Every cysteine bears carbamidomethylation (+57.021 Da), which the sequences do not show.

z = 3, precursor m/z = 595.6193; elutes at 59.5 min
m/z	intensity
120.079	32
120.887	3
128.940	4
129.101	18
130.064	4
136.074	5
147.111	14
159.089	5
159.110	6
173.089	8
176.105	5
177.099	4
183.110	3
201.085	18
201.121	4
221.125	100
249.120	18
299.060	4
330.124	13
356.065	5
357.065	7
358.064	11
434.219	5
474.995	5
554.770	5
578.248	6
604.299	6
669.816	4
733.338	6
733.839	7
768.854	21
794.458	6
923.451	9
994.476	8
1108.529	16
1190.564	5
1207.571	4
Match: TFAEEVNAAFRDSAEK
Confidence in the match: very high, 99%
Mods: none
Formula: C77H117N21O28
Calculated mass: 1783.8377 Da
Error: -0.9 ppm
Backbone bonds with an ion: 8 of 15
Order taken from the database: T1-F2, A9-D12, S13-E15
Matched peaks: 120.08 is imm. F | 129.10 is y1-H2O | 147.11 is y1 | 173.09 is internal AE-CO | 201.09 is internal AE | 221.13 is a2 | 249.12 is b2 | 330.12 is internal AEE | 434.22 is y4 | 554.77 is y10^2 | 578.25 is b5 | 604.30 is y11^2 | 733.34 is y13^2 | 733.84 is y13^2 isotope | 768.85 is y14^2 | 923.45 is y8 | 994.48 is y9 | 1108.53 is y10 | 1190.56 is y11-NH3 | 1207.57 is y11

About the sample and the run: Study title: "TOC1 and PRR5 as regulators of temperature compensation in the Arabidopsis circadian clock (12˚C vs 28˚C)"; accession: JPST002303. The sample comes from Arabidopsis thaliana. The proteins had been digested by trypsin. Note that the data were acquired on Orbitrap Exploris 480 with HCD fragmentation.